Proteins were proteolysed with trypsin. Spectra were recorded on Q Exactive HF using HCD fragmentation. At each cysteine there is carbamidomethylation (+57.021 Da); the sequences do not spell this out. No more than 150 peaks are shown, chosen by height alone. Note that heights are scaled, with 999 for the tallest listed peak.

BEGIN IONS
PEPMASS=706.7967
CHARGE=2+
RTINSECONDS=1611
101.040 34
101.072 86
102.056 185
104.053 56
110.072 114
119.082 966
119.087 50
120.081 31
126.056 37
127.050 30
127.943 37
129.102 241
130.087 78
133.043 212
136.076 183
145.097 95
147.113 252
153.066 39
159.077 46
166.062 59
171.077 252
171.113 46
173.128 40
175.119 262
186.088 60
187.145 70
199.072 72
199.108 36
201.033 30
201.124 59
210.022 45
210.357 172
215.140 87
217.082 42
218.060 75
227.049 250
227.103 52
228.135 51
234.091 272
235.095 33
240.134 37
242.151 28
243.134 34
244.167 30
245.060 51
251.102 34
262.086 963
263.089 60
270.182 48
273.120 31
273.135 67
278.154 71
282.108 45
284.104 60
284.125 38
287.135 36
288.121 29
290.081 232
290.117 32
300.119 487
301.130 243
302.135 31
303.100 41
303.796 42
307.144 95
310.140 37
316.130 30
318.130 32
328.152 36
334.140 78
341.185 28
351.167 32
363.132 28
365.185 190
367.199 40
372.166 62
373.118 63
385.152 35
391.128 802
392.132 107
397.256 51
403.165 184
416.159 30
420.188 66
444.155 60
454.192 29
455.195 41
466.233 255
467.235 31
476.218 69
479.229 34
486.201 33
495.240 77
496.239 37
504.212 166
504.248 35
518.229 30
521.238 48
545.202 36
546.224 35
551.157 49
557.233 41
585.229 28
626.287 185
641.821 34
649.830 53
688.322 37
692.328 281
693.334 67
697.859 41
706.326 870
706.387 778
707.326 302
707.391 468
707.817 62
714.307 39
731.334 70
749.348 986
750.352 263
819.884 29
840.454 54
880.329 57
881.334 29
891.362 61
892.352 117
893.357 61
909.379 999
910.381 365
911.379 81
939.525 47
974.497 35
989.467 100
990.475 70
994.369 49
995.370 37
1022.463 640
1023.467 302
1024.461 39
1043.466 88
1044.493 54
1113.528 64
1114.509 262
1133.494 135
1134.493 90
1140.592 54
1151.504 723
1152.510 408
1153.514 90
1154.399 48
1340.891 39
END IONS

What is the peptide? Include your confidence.
TCELCGPETSMK
Est. probability: 0.99
Not ruled out: none found

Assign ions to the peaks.
909.38 y8, 749.35 y7, 262.09 b2, 391.13 b3, 1151.50 y10, 1022.46 y9, 300.12 int ETS-H2O, 1152.51 y10+i, 910.38 y8+i, 1023.47 y9+i, 692.33 y6, 234.09 a2, 750.35 y7+i, 466.23 y4, 147.11 y1, 129.10 y1-H2O, 290.08 int CE, 133.04 immonium C(cam), 365.19 y3, 102.06 immonium E, 403.17 int CEL, 504.21 b4, 1133.49 y10-H2O, 892.35 y8-NH3, 392.13 b3+i, 1153.51 y10+2i, 1134.49 y10-H2O+i, 215.14 int EL-CO, 911.38 y8+2i, 130.09 y1-NH3, 218.06 int CG, 278.15 y2, 731.33 y7-H2O, 476.22 a4, 693.33 y6+i, 373.12 b3-H2O, 893.36 y8-NH3+i, 891.36 y8-H2O, 263.09 b2+i, 444.16 int CGPE, 104.05 immonium M, 227.10 int PE, 455.20 y8²⁺, 284.13 int GPE, 310.14 int PET-H2O, 328.15 int PET, 199.11 int PE-CO, 546.22 int PETSM, 385.15 int CEL-H2O, 243.13 int EL, 235.10 a2+i, 486.20 b4-H2O, 318.13 int ETS, 467.24 y4+i, 363.13 a3

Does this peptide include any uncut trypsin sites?
No, none.